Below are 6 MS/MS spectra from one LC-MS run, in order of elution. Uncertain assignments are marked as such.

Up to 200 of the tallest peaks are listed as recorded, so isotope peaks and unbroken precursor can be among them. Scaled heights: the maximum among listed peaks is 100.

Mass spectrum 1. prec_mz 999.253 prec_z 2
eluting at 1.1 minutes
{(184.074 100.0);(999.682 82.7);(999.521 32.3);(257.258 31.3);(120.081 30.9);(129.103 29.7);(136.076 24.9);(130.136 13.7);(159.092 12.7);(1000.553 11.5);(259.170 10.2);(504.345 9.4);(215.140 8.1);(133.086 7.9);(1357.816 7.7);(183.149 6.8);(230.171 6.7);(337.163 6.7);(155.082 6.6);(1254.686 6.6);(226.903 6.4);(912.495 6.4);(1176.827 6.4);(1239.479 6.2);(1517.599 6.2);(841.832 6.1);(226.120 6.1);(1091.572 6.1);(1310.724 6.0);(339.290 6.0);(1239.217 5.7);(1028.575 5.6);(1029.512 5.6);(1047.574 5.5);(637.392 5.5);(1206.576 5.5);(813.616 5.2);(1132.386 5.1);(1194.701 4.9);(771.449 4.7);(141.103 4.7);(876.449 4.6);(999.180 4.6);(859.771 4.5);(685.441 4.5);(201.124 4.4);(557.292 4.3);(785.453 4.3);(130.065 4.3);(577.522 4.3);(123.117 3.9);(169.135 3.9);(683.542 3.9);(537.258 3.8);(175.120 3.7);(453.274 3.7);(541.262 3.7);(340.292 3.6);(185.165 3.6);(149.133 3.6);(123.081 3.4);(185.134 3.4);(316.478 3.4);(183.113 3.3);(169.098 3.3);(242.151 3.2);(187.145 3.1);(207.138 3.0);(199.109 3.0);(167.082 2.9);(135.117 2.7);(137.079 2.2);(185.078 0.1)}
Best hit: unknown

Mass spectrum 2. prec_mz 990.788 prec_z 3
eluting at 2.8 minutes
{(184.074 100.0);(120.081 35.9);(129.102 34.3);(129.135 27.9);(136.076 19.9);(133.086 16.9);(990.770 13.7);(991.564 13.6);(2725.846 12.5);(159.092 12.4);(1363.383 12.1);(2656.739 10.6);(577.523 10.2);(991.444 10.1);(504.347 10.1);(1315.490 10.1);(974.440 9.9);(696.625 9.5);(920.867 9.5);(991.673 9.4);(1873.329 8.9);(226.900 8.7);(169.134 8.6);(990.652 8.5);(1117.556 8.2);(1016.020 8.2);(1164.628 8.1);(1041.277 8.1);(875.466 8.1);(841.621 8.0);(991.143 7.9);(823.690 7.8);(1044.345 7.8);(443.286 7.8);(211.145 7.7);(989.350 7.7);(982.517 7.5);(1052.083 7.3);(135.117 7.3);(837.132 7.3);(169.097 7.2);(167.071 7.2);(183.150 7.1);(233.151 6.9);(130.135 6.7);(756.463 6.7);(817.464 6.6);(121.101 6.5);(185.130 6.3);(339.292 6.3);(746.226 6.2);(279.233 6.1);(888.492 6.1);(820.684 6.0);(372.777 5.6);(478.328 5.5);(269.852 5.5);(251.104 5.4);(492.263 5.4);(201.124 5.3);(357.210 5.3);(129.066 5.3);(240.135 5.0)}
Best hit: unassigned

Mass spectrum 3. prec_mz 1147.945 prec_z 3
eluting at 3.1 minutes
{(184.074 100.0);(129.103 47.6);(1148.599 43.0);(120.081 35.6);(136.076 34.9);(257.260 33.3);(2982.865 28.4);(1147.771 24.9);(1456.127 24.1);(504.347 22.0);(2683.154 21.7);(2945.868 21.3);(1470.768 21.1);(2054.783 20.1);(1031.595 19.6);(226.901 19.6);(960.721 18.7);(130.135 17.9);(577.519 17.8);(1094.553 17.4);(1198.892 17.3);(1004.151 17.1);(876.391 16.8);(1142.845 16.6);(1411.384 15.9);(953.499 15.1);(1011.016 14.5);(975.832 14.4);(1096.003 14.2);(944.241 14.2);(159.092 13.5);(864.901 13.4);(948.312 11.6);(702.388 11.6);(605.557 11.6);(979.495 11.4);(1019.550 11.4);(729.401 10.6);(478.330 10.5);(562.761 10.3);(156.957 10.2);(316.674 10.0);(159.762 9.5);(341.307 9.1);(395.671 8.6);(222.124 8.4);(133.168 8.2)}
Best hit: no reliable match

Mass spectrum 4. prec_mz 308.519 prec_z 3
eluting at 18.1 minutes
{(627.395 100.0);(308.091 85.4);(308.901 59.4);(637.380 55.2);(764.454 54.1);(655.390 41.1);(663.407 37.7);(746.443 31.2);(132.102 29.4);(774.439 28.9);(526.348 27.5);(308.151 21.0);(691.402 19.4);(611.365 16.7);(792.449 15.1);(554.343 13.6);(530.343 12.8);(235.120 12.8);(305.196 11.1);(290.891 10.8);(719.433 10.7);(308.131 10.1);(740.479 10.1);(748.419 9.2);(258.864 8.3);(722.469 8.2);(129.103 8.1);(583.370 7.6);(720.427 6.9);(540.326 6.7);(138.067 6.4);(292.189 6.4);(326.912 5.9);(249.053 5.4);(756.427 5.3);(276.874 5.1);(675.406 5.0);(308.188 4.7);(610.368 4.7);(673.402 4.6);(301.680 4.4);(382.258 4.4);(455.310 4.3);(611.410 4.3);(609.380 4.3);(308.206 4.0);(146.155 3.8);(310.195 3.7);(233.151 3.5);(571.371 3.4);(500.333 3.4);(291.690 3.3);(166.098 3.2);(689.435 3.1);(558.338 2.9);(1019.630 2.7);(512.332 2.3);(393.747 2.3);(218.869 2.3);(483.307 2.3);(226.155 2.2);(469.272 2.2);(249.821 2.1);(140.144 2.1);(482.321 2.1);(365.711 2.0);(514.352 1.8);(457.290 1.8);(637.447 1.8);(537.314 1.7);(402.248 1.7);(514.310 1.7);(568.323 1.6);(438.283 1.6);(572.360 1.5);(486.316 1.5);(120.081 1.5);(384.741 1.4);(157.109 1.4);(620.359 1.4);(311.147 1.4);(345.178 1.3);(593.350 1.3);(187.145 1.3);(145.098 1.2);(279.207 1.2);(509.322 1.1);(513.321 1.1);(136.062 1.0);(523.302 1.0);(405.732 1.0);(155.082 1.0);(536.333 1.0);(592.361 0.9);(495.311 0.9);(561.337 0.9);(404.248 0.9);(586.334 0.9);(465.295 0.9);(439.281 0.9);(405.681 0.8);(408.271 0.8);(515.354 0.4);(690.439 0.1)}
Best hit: HPKRTATL (highly likely, 90%)
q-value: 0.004; Species: Homo sapiens
Fragment annotation: [(132.102, "y1"), (233.151, "y2"), (235.120, "b2"), (301.680, "b5-H2O²⁺"), (384.741, "y7-H2O²⁺"), (393.747, "y7²⁺"), (561.337, "y5"), (620.359, "b5"), (663.407, "a6"), (689.435, "y6"), (690.439, "y6 isotope"), (691.402, "b6"), (764.454, "a7"), (774.439, "b7-H2O"), (792.449, "b7")]

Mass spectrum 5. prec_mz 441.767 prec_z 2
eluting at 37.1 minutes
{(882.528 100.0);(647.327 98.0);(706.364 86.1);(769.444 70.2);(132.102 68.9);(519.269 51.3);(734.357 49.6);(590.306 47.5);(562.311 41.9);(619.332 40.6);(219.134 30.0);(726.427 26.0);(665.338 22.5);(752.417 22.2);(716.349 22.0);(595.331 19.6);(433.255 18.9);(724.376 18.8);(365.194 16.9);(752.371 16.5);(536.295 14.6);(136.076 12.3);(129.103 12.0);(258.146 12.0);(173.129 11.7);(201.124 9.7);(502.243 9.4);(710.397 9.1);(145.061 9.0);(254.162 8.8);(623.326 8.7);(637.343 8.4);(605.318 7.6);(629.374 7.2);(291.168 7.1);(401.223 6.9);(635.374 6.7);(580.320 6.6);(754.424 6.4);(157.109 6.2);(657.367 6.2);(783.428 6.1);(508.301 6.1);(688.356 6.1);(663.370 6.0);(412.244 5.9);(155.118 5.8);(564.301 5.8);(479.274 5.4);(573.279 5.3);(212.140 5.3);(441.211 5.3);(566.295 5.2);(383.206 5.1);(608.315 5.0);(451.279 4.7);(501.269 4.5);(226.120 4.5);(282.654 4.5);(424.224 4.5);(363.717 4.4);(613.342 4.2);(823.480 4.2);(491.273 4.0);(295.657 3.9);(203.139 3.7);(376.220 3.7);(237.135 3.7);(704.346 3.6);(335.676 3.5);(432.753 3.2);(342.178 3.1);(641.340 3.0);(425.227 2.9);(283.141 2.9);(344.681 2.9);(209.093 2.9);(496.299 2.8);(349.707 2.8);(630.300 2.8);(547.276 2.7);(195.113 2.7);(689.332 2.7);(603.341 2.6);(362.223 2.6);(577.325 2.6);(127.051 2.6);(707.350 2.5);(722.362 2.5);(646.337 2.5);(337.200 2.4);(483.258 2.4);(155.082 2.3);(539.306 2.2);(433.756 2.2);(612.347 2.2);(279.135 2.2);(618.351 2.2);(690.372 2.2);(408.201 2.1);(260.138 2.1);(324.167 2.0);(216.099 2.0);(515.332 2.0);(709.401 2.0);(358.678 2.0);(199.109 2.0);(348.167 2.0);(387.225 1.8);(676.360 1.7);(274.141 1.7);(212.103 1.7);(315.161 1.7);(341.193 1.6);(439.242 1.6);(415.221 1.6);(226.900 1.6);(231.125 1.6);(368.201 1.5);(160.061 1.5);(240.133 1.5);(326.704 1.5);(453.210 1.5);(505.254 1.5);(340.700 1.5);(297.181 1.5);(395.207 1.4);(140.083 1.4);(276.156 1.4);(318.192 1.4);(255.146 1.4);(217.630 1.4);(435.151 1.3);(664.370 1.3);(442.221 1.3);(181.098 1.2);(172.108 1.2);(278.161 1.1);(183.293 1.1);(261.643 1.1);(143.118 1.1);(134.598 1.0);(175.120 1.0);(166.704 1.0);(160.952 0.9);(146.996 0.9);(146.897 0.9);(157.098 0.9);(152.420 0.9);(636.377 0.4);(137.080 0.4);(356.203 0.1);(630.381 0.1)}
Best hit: RPNGRVAL (more likely than not, 80%); else other (less likely, 20%)
Fragment annotation: [(132.102, "y1"), (203.139, "y2"), (237.135, "b2-NH3"), (254.162, "b2"), (282.654, "b5-NH3²⁺"), (291.168, "b5²⁺"), (340.700, "b6²⁺"), (363.717, "y7²⁺"), (368.201, "b3"), (376.220, "b7²⁺"), (408.201, "b4-NH3"), (433.255, "prec-NH3²⁺"), (433.756, "prec-NH3²⁺ isotope"), (515.332, "y5"), (564.301, "b5-NH3"), (612.347, "y6-NH3"), (629.374, "y6"), (630.381, "y6 isotope"), (663.370, "b6-NH3"), (664.370, "b6-NH3 isotope"), (709.401, "y7-NH3"), (726.427, "y7"), (882.528, "prec")]

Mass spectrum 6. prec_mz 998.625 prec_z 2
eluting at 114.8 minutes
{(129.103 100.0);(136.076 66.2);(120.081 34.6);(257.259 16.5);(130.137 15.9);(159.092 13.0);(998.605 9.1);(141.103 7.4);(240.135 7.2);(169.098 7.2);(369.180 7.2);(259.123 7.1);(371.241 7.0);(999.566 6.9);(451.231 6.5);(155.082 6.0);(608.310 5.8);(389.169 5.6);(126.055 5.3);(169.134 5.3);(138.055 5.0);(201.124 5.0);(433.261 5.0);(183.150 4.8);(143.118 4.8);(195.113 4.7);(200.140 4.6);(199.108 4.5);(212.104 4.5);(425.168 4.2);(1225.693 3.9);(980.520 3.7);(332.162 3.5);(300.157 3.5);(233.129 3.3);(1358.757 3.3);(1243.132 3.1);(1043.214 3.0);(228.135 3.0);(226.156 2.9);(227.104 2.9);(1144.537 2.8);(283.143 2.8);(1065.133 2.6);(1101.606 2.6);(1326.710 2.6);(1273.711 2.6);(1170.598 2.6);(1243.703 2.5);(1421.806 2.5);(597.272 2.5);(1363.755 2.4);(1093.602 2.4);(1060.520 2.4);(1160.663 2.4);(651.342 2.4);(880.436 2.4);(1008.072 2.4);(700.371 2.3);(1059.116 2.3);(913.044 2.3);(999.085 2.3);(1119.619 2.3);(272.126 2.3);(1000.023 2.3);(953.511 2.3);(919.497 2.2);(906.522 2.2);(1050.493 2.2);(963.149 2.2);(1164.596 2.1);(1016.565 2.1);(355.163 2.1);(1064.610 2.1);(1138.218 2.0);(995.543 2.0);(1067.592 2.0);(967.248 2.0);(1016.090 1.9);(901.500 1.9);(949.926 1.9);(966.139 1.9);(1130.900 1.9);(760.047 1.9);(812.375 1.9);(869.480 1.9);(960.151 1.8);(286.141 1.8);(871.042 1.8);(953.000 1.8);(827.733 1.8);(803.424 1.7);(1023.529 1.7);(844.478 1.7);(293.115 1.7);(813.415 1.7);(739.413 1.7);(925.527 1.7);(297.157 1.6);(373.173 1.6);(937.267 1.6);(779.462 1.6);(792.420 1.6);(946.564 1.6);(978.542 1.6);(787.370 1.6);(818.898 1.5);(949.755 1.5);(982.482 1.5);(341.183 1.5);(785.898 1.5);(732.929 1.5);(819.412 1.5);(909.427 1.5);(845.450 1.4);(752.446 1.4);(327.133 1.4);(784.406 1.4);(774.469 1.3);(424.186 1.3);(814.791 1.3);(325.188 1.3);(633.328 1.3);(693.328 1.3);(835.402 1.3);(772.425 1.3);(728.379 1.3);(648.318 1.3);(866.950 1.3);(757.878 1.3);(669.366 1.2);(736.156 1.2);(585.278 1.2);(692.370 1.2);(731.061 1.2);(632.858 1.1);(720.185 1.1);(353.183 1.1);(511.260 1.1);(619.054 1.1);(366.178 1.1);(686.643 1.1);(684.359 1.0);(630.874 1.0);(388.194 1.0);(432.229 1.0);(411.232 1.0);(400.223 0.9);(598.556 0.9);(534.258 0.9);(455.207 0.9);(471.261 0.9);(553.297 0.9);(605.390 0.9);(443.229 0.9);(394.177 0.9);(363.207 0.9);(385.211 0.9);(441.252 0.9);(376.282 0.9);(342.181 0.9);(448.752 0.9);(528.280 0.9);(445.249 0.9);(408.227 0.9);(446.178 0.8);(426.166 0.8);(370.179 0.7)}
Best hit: no peptide assigned

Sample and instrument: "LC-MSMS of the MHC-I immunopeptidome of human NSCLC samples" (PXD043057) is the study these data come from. The material is from Homo sapiens. The sample: material: lung tumor tissue; clinical group: non-small cell lung carcinoma; extract: MHC class I immunoprecipitation (W6/32), eluted peptides. The peptides went into the measurement without being digested by a protease. Instrument for these spectra: orbitrap.